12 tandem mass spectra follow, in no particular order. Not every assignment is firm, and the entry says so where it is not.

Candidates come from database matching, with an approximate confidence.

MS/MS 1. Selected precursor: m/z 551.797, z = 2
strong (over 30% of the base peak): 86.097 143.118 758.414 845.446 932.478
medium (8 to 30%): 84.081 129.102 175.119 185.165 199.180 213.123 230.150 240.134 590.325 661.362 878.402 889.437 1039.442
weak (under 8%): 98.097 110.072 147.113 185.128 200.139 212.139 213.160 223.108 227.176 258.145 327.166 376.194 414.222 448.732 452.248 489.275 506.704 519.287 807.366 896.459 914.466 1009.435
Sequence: unidentified

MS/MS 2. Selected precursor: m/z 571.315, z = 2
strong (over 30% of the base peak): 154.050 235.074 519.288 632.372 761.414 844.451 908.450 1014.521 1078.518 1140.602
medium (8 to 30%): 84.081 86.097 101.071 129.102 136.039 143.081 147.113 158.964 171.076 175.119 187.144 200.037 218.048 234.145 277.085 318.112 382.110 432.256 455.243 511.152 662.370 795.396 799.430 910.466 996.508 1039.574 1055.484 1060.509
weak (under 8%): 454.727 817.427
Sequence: TLQHSDILSK - strong, 90%
Fragment annotation:
187.144 a2
129.102 y1-H2O
799.430 y7
910.466 y8-NH3
234.145 y2
86.097 Imm-L/I
101.071 Imm-Q
455.243 y8-H2O++
147.113 y1
662.370 y6
84.081 Imm-K-NH3
795.396 b7

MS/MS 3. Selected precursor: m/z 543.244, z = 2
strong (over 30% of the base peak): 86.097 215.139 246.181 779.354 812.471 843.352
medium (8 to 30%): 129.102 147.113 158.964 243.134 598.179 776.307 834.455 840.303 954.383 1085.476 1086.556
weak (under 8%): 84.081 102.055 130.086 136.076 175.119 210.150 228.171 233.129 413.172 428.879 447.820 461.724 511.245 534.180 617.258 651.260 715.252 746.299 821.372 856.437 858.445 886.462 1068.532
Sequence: IEPESM[Oxidation]DVK, carrying a sodium ion in place of a proton (+21.982 Da) at an undetermined site - strong, 90%
Fragment annotation:
843.352 y7
779.354 y7-CH4SO
86.097 Imm-L/I
215.139 a2
246.181 y2
243.134 b2
1085.476 parent
147.113 y1
129.102 y1-H2O
776.307 b7-CH4SO
840.303 b7
598.179 internal-PESM[Oxidation]D[Cation:Na]
954.383 y8-H2O
130.086 y1-NH3
84.081 Imm-K-NH3
617.258 y5
511.245 parent-CH4SO++
746.299 y6
413.172 y7-H2O++
228.171 y2-H2O
102.055 Imm-E

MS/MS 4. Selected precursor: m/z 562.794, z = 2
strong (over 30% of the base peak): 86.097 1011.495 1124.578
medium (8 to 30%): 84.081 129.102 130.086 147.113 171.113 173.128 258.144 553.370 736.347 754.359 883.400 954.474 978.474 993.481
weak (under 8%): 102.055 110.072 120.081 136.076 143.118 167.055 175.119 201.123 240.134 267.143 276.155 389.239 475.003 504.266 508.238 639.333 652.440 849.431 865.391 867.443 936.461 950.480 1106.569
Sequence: IGSLDIDLEK with a sodium ion in place of a proton (+21.982 Da); the site is not settled - strong, 90%
Fragment annotation:
86.097 Imm-L/I
1124.578 parent
1011.495 y9
147.113 y1
736.347 b7
954.474 y8
978.474 b9
171.113 b2
130.086 y1-NH3
84.081 Imm-K-NH3
173.128 internal-SL-CO
129.102 y1-H2O
258.144 b3
993.481 y9-H2O
754.359 y6
950.480 a9
849.431 b8
389.239 y3
143.118 a2
240.134 b3-H2O
867.443 y7
102.055 Imm-E
201.123 internal-SL
276.155 y2
504.266 y4
936.461 y8-H2O
508.238 b5

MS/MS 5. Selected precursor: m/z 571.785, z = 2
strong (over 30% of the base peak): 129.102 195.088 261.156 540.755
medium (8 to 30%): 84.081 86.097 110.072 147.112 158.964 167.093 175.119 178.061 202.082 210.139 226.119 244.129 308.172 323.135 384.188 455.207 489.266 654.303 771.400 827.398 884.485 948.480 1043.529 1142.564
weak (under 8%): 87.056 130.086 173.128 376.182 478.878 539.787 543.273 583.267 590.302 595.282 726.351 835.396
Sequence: GHLM[Oxidation]QALN[Deamidated]NK - strong, 95%
Fragment annotation:
195.088 b2
129.102 y1-H2O
261.156 y2
308.172 b3
1142.564 parent
84.081 Imm-K-NH3
86.097 Imm-L/I
771.400 y7-CH4SO
884.485 y8-CH4SO
948.480 y8
147.112 y1
167.093 a2
654.303 b6
244.129 y2-NH3
110.072 Imm-H
455.207 b4
489.266 y4
583.267 b5
130.086 y1-NH3
376.182 y3
835.396 y7
539.787 parent-CH4SO++
543.273 y9++
590.302 b6-CH4SO
87.056 Imm-N

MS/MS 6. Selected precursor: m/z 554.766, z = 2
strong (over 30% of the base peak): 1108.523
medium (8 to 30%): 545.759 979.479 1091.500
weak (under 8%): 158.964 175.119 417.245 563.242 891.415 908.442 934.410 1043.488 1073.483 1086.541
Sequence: none found

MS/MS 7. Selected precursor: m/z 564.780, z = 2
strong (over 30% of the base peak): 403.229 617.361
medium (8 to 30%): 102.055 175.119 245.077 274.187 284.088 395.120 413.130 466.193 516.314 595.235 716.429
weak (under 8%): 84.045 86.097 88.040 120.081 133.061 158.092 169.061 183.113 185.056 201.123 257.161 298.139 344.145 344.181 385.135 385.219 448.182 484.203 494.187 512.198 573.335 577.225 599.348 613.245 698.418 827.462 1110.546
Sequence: EGDE[Dehydrated]VTIEVR - moderate, 70%; or E[Dehydrated]GDEVTIEVR - very weak, 10%; or EGD[Dehydrated]EVTIEVR - very weak, 10%
Fragment annotation for the leading candidate:
617.361 y5
403.229 y3
413.130 b4
274.187 y2
284.088 b3-H2O
516.314 y4
716.429 y6
175.119 y1
102.055 a1
395.120 b4-H2O
595.235 b6-H2O
86.097 Imm-L/I
385.135 a4
827.462 y7
484.203 a5
613.245 b6
88.040 Imm-D
201.123 internal-VT
84.045 Imm-E-H2O
599.348 y5-H2O
698.418 y6-H2O
169.061 b2-H2O
512.198 b5
183.113 internal-VT-H2O
494.187 b5-H2O
385.219 y3-H2O
158.092 y1-NH3
257.161 y2-NH3
344.181 internal-TIE

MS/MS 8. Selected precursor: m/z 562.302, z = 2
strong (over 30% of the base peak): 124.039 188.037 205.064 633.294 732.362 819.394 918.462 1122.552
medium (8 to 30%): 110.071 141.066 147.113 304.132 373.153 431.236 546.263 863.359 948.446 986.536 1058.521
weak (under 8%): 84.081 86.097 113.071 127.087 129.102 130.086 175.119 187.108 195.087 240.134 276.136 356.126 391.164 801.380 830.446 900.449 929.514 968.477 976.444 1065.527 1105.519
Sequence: HGVQAQLQSR - moderate, 65%
Fragment annotation:
986.536 y9
110.071 Imm-H
86.097 Imm-L/I
195.087 b2
175.119 y1
830.446 y7
929.514 y8

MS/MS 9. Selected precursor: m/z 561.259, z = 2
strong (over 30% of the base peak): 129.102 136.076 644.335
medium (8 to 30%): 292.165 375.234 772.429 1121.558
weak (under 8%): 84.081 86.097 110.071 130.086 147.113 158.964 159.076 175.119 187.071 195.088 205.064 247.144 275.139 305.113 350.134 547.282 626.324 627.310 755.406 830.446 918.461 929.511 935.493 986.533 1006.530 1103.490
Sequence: QSYSTGDTLK plus a sodium ion in place of a proton (+21.982 Da), site not determined - very weak, 30%
Fragment annotation:
129.102 y1-H2O
136.076 Imm-Y
84.081 Imm-K-NH3
147.113 y1
86.097 Imm-L/I
130.086 y1-NH3

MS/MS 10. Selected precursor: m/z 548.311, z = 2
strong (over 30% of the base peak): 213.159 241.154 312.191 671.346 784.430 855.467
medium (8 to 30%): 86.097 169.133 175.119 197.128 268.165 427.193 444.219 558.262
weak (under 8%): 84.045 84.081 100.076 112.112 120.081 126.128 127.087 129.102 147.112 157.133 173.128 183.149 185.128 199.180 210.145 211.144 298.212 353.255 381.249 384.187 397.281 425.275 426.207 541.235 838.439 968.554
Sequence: [Delta:H(2)C(2)]-TLAILNPGDR - strong, 85%
Fragment annotation:
855.467 y8
213.159 a2
671.346 y6
312.191 b3
241.154 b2
784.430 y7
558.262 y5
444.219 y4
86.097 Imm-L/I
175.119 y1
427.193 y4-NH3
425.275 b4
541.235 y5-NH3
185.128 internal-LA
397.281 a4
157.133 internal-LA-CO
298.212 internal-LAI
968.554 y9
838.439 y8-NH3
100.076 a1
426.207 y4-H2O

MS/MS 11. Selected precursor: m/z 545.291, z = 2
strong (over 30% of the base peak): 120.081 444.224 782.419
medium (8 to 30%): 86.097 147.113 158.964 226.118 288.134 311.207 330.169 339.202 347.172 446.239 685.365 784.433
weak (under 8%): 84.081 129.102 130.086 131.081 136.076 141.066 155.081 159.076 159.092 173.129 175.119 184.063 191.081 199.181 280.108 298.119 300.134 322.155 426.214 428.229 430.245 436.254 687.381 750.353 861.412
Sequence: GTFPGAIPW[Oxidation]K - weak, 60%; or GTFPGAIP[Oxidation]WK - very weak, 15%
Fragment annotation for the leading candidate:
120.081 Imm-F
784.433 y7
86.097 Imm-L/I
446.239 y3
339.202 internal-PGAI
226.118 internal-PGA
288.134 b3-H2O
147.113 y1
129.102 y1-H2O
84.081 Imm-K-NH3
155.081 internal-PG
687.381 y6
300.134 internal-PW[Oxidation]
141.066 b2-H2O
159.076 b2
130.086 y1-NH3
436.254 internal-PGAIP
131.081 a2
159.092 Imm-W
428.229 y3-H2O

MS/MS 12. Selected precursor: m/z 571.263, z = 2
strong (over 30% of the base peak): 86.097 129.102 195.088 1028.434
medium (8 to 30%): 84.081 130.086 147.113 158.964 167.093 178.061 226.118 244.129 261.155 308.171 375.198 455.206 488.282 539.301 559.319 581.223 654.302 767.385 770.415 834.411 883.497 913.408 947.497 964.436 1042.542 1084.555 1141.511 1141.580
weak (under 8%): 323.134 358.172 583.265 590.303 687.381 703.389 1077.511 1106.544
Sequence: IN[Deamidated]GFKGDM[Oxidation]DK - strong, 85%
Fragment annotation:
1028.434 y9
129.102 y1-H2O
86.097 Imm-L/I
964.436 y9-CH4SO
913.408 y8
84.081 Imm-K-NH3
147.113 y1
581.223 y5
130.086 y1-NH3
244.129 y2-H2O
358.172 b7-H2O++

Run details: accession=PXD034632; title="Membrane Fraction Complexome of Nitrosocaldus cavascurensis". The sample derives from Candidatus Nitrosocaldus cavascurensis. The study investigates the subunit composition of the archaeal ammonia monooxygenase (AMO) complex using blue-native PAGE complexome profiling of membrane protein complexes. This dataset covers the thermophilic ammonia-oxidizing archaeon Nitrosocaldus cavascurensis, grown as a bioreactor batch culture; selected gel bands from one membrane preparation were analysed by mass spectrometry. The protein sample was treated with trypsin for digestion. Which instrument? Q Exactive HF. Fragment peaks have been charge-reduced to 1+ wherever their charge could be determined.